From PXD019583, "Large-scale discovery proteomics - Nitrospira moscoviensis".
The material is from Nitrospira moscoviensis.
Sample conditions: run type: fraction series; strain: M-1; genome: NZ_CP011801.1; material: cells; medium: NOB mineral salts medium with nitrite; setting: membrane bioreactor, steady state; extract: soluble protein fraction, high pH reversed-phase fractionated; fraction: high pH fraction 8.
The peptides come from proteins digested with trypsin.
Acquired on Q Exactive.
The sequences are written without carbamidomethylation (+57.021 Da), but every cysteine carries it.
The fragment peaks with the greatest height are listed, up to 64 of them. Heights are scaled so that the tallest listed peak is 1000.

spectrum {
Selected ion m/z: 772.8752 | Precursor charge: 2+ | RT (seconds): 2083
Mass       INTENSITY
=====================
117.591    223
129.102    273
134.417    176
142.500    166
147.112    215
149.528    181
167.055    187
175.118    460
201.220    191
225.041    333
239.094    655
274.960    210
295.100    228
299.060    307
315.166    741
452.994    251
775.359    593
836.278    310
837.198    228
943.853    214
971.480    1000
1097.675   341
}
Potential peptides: {"NSLMQPVPSGSSQGR": 0.90}
Molecular formula: C62H105N21O23S | Monoisotopic mass: 1543.7413 Da | Precursor mass error: -3.5 ppm | Bonds covered: 4 of 14 | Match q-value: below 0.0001 | From protein: Uncharacterized protein (NITMOv2_1370, A0A0K2GB31) | Residues: 149-163 | Precursor neutral mass: 1543.736 Da | Residues whose order the peaks leave open: N1-L3, M4-Q5, P6-V7, P8-G14
Assignments: y10 at 971.480 | b3 at 315.166 | y8 at 775.359 | y1 at 175.118